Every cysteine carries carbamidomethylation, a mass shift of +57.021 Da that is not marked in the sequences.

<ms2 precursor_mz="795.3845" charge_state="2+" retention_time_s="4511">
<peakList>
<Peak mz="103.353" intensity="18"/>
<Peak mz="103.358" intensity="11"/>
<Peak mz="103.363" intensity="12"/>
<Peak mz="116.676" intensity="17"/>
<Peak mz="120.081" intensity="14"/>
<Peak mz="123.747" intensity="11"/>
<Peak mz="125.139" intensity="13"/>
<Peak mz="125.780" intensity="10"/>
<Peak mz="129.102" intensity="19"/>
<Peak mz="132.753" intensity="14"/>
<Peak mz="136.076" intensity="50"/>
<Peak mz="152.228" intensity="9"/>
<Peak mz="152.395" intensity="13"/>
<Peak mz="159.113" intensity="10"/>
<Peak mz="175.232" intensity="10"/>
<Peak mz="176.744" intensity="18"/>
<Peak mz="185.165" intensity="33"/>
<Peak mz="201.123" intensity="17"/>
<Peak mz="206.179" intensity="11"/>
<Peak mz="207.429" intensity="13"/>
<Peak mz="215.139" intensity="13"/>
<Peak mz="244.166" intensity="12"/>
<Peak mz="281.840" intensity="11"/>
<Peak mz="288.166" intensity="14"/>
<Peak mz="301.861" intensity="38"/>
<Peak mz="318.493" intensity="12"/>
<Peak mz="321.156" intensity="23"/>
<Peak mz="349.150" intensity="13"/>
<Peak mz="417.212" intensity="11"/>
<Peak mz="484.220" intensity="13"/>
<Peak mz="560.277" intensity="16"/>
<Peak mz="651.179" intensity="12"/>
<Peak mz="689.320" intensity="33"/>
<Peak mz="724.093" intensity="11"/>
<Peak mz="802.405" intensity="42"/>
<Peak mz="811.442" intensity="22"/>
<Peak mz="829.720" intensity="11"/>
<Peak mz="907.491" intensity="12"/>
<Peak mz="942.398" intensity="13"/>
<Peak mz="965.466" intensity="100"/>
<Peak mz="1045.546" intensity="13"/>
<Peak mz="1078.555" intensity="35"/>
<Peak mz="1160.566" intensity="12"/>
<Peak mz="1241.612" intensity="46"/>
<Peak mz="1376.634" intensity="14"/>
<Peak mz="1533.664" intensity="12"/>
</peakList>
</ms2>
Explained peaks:
m/z 965.466: y8+
m/z 136.076: immonium Y
m/z 1241.612: y10+
m/z 802.405: y7+
m/z 1078.555: y9+
m/z 689.320: y6+
m/z 321.156: a4+
m/z 560.277: y5+
m/z 288.166: y2+
m/z 349.150: b4+
Hits: {"GAGYYLYIEASNP[Oxidation]R": "likely, 75%"}
Observed mass: 1588.754 Da

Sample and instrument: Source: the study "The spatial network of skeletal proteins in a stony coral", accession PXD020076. Material from Stylophora pistillata was analysed. enzyme=trypsin. Spectra from Q Exactive HF.